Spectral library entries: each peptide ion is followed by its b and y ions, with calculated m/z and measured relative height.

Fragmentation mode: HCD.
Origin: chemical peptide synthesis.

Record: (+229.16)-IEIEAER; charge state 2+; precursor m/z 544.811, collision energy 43
(175.12) 100 = y1
(304.16) 5 = y2
(343.25) 25 = b1
(375.20) 35 = y3
(472.30) 68 = b2
(504.24) 5 = y4
(585.38) 33 = b3
(617.33) 20 = y5
(714.42) 53 = b4
(746.37) 18 = y6
(785.46) 17 = b5

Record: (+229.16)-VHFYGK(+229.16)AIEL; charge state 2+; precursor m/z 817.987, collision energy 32
(329.24) 81 = b1
(466.30) 49 = b2
(595.86) 26 = b6++
(613.37) 28 = b3
(631.38) 49 = b7++
(653.87) 42 = y9++
(687.92) 74 = b8++
(752.44) 100 = b9++
(776.43) 16 = b4
(802.52) 7 = y5
(833.45) 5 = b5
(859.55) 30 = y6
(1022.61) 35 = y7
(1169.68) 33 = y8
(1306.74) 47 = y9

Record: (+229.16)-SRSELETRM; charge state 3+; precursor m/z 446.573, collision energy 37
(150.06) 14 = y1
(237.16) 40 = b2++
(280.67) 12 = b3++
(306.16) 11 = y2
(317.20) 20 = b1
(345.19) 68 = b4++
(401.73) 26 = b5++
(407.21) 92 = y3
(466.26) 100 = b6++
(516.78) 36 = b7++
(536.25) 72 = y4
(649.33) 57 = y5
(778.38) 17 = y6
(865.41) 26 = y7

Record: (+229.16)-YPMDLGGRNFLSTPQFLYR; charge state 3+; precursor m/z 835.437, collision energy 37
(175.12) 39 = y1
(338.18) 5 = y2
(393.23) 61 = b1
(451.27) 3 = y3
(560.29) 11 = b8++
(598.33) 7 = y4
(617.32) 5 = b9++
(621.33) 6 = b3
(690.85) 7 = b10++
(726.39) 4 = y5
(736.35) 61 = b4
(747.39) 11 = b11++
(790.91) 6 = b12++
(823.45) 24 = y6
(828.44) 7 = y14++
(841.43) 15 = b13++
(849.44) 11 = b5
(884.98) 100 = y15++
(906.46) 6 = b6
(924.49) 9 = y7
(953.99) 15 = b15++
(1011.53) 21 = y8
(1027.52) 6 = b16++
(1056.54) 46 = y18++
(1124.61) 9 = y9
(1165.60) 7 = b18++
(1271.68) 6 = y10
(1385.72) 6 = y11

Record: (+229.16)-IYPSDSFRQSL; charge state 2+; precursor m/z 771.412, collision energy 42
(132.10) 6 = y1
(219.13) 4 = y2
(343.25) 100 = b1
(347.19) 3 = y3
(503.29) 6 = y4
(506.32) 55 = b2
(598.32) 7 = b8++
(603.37) 1 = b3
(650.36) 5 = y5
(690.40) 3 = b4
(705.86) 2 = b10++
(737.39) 54 = y6
(805.43) 29 = b5
(852.42) 4 = y7
(892.46) 12 = b6
(939.45) 6 = y8
(1036.51) 23 = y9
(1039.53) 4 = b7
(1199.57) 16 = y10

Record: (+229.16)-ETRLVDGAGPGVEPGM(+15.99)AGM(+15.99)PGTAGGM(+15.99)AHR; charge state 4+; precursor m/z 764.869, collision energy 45
(175.12) 25 = y1
(308.68) 5 = b3++
(312.18) 7 = y2
(359.21) 6 = b1
(365.23) 1 = b4++
(383.21) 8 = y3
(414.76) 2 = b5++
(460.26) 2 = b2
(472.27) 47 = b6++
(485.73) 2 = y10++
(500.78) 5 = b7++
(536.30) 7 = b8++
(564.81) 32 = b9++
(587.27) 2 = y5
(613.34) 13 = b10++
(616.36) 3 = b3
(641.85) 100 = b11++
(644.29) 7 = y6
(691.39) 40 = b12++
(715.33) 5 = y7
(729.45) 1 = b4
(755.91) 67 = b13++
(804.43) 4 = b14++
(816.38) 3 = y8
(832.94) 14 = b15++
(873.40) 5 = y9
(906.46) 79 = b16++
(943.54) 29 = b6
(970.45) 10 = y10
(1000.56) 3 = b7
(1071.60) 6 = b8
(1128.62) 13 = b9
(1225.67) 1 = b10
(1282.70) 11 = b11
(1381.76) 2 = b12
(1510.81) 4 = b13

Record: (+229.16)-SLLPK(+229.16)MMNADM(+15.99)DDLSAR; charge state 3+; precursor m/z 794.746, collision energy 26
(175.12) 35 = y1
(246.16) 10 = y2
(317.20) 30 = b1
(333.19) 10 = y3
(430.29) 55 = b2
(446.27) 100 = y4
(499.34) 25 = b5++
(543.37) 75 = b3
(561.30) 55 = y5
(564.86) 25 = b6++
(676.33) 10 = y6
(687.41) 30 = b8++
(722.92) 15 = b9++
(780.44) 65 = b10++
(823.36) 10 = y7
(911.47) 10 = b12++
(920.43) 15 = y14++
(968.98) 20 = b13++
(1104.56) 5 = b16++

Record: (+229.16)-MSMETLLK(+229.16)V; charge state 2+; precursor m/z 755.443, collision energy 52
(361.21) 90 = b1
(448.24) 100 = b2
(475.34) 13 = y2
(579.28) 40 = b3
(588.43) 9 = y3
(701.51) 5 = y4
(708.33) 71 = b4
(809.37) 31 = b5
(922.46) 6 = b6

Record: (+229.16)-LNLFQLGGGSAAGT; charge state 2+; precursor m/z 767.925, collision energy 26
(120.07) 4 = y1
(177.09) 6 = y2
(248.12) 5 = y3
(319.16) 7 = y4
(343.25) 4 = b1
(406.19) 3 = y5
(457.30) 8 = b2
(463.21) 2 = y6
(520.24) 5 = y7
(570.38) 21 = b3
(577.26) 15 = y8
(690.34) 8 = y9
(717.45) 42 = b4
(818.40) 2 = y10
(845.51) 100 = b5
(958.59) 80 = b6
(965.47) 1 = y11
(1015.61) 27 = b7
(1072.64) 21 = b8
(1129.66) 15 = b9
(1216.69) 23 = b10
(1287.73) 28 = b11
(1358.76) 18 = b12

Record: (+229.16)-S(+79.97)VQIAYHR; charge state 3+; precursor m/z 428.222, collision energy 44
(156.59) 6 = y2++
(175.12) 100 = y1
(238.12) 6 = y3++
(273.64) 2 = y4++
(312.18) 37 = y2
(397.17) 38 = b1
(475.24) 42 = y3
(496.24) 4 = b2
(546.28) 60 = y4
(624.30) 27 = b3
(659.36) 13 = y5
(737.38) 2 = b4

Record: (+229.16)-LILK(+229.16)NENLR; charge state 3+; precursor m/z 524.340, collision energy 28
(175.12) 59 = y1
(343.25) 28 = b1
(402.25) 32 = y3
(456.34) 22 = b2
(463.84) 40 = b4++
(501.80) 14 = y6++
(520.87) 34 = b5++
(558.34) 31 = y7++
(585.39) 80 = b6++
(614.88) 61 = y8++
(642.41) 100 = b7++
(698.95) 79 = b8++

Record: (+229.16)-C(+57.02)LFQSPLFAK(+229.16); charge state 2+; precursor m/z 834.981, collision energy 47
(376.28) 26 = y1
(390.20) 100 = b1
(447.31) 19 = y2
(503.28) 45 = b2
(594.38) 15 = y3
(650.35) 28 = b3
(707.47) 3 = y4
(778.41) 20 = b4
(804.52) 10 = y5
(865.44) 8 = b5
(891.55) 3 = y6

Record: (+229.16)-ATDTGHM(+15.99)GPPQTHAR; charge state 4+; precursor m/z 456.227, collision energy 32
(175.12) 11 = y1
(192.11) 20 = y3++
(242.63) 8 = y4++
(246.16) 19 = y2
(301.21) 3 = b1
(355.19) 6 = y6++
(383.21) 34 = y3
(402.26) 5 = b2
(403.72) 19 = y7++
(406.71) 25 = b6++
(432.23) 9 = y8++
(435.88) 4 = y12+++
(480.23) 11 = b7++
(484.26) 58 = y4
(505.75) 4 = y9++
(508.74) 100 = b8++
(517.28) 48 = b3
(557.26) 21 = b9++
(612.32) 16 = y5
(618.33) 7 = b4
(669.82) 7 = b11++
(675.35) 40 = b5
(709.37) 29 = y6
(806.43) 3 = y7
(812.41) 4 = b6
(863.45) 3 = y8

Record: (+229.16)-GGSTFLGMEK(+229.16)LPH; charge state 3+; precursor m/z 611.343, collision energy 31
(156.08) 30 = y1
(253.13) 97 = y2
(362.24) 4 = y4++
(366.21) 5 = y3
(426.76) 4 = y5++
(431.25) 2 = b3
(492.28) 4 = y6++
(520.79) 9 = y7++
(532.29) 17 = b4
(679.36) 41 = b5
(723.47) 7 = y4
(733.91) 86 = b10++
(790.45) 100 = b11++
(792.45) 11 = b6
(849.47) 19 = b7
(852.51) 6 = y5
(980.51) 3 = b8
(983.55) 2 = y6
(1040.58) 8 = y7
(1109.55) 3 = b9
(1153.66) 1 = y8